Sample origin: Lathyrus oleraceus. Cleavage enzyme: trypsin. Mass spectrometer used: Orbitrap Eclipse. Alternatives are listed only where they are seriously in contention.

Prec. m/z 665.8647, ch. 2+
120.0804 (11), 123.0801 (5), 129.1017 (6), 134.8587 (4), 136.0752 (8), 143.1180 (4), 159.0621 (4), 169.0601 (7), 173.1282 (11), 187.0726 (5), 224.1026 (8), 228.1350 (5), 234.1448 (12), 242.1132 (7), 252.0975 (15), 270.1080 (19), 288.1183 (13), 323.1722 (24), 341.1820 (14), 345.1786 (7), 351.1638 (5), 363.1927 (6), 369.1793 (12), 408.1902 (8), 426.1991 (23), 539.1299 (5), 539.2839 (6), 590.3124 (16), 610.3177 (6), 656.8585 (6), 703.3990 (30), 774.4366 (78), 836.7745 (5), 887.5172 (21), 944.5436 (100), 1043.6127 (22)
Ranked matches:
1. EGTVGIALNLESK (0.99)
Mass error: +0.6 ppm
Backbone bonds with an ion: 9 of 12
Neutral mass: 1329.715 Da
Residues whose order the peaks leave open: E1-G2, N9-L10, S12-K13
Annotated peaks:
120.0804 (11) = ?, 123.0801 (5) = ?, 129.1017 (6) = y1-H2O, 134.8587 (4) = ?, 136.0752 (8) = ?, 143.1180 (4) = ?, 159.0621 (4) = ?, 169.0601 (7) = b2-H2O, 173.1282 (11) = ?, 187.0726 (5) = b2, 224.1026 (8) = ?, 228.1350 (5) = int. LN, 234.1448 (12) = y2, 242.1132 (7) = ?, 252.0975 (15) = ?, 270.1080 (19) = b3-H2O, 288.1183 (13) = b3, 323.1722 (24) = ?, 341.1820 (14) = ?, 345.1786 (7) = y3-H2O, 351.1638 (5) = ?, 363.1927 (6) = y3, 369.1793 (12) = b4-H2O, 408.1902 (8) = ?, 426.1991 (23) = b5-H2O, 539.1299 (5) = ?, 539.2839 (6) = b6-H2O, 590.3124 (16) = y5, 610.3177 (6) = b7-H2O, 656.8585 (6) = precursor-H2O(2+), 703.3990 (30) = y6, 774.4366 (78) = y7, 836.7745 (5) = ?, 887.5172 (21) = y8, 944.5436 (100) = y9, 1043.6127 (22) = y10